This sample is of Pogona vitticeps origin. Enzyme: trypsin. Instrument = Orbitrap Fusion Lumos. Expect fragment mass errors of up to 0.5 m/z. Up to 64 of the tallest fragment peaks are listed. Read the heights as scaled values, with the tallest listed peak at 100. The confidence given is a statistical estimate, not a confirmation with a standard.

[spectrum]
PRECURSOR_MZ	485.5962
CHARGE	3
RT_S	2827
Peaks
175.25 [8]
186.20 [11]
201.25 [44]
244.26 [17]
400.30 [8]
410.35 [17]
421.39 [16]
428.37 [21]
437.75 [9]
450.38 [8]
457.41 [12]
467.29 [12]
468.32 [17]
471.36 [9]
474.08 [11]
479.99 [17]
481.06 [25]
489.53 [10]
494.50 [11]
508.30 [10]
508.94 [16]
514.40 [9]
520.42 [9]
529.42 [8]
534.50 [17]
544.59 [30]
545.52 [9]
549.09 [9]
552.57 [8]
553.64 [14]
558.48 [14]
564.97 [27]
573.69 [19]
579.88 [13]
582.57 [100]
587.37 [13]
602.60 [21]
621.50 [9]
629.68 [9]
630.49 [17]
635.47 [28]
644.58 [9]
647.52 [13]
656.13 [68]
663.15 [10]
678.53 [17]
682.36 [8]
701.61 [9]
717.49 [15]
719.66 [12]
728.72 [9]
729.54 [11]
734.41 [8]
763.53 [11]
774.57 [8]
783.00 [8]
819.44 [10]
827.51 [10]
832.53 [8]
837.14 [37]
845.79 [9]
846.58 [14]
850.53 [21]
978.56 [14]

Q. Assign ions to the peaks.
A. y1 = 175.25, y3 = 421.39, y4 = 534.50, y5 = 635.47, y6 = 763.53, y7 = 850.53, y8 = 978.56, y10++ = 582.57, y11++ = 656.13, precursor-H2O+++ = 479.99

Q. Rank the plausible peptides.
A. GSFGQQSKTLFVR
Confidence in the match: 99%
Alternative assignments: -

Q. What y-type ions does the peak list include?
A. y1, y3, y4, y5, y6, y7, y8, y10 and y11.

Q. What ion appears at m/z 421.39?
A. The annotation at m/z 421.39 is y3, which stands for the last 3 residues (FVR), charge 1+.

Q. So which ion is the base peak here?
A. mz=582.57; ion=y10++; description=the last 10 residues (GQQSKTLFVR), charge 2+